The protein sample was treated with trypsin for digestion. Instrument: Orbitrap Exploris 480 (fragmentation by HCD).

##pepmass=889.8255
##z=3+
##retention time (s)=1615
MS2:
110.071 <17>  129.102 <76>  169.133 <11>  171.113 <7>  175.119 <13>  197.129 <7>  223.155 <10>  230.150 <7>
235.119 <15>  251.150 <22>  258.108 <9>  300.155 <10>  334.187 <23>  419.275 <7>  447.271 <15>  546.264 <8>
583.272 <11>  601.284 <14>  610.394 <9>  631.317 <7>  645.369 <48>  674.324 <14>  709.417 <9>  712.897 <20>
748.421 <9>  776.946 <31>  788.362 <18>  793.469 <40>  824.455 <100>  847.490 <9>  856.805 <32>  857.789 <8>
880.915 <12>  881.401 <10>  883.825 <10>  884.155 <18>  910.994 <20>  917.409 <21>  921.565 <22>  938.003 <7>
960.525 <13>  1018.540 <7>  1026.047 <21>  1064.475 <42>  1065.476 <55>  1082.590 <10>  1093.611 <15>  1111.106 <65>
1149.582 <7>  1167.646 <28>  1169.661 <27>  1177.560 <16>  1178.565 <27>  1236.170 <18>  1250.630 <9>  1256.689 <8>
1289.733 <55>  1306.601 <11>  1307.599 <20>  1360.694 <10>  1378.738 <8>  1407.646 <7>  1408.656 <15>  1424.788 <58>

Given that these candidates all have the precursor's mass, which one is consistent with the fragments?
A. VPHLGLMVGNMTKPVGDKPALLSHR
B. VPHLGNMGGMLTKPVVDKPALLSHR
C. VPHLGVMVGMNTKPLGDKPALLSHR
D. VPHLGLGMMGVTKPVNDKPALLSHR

The peptide is VPHLGLMVGNMTKPVGDKPALLSHR (A).

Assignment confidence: 99%
Labelled peaks: y23+++ 824.455, y21++ 1111.106, y12 1289.733, y12++ 645.369, y7 793.469, y24+++ 856.805, y22++ 1167.646, b3 334.187, y8 921.565, internal-HL 251.150, y19++ 1026.047, y17++ 910.994, y23++ 1236.170, precursor-NH3+++ 884.155, Imm-H 110.071, y10 1093.611, internal-PH 235.119, b4 447.271, y18++ 960.525, y1 175.119, a2 169.133, internal-HL-CO 223.155, precursor-H2O+++ 883.825, y20++ 1082.590, y13++ 709.417, b7 748.421, b8 847.490, b12 1250.630, b13 1378.738, b2 197.129, a4 419.275, internal-LG 171.113, internal-TK 230.150, b18++ 938.003, b11 1149.582, b10 1018.540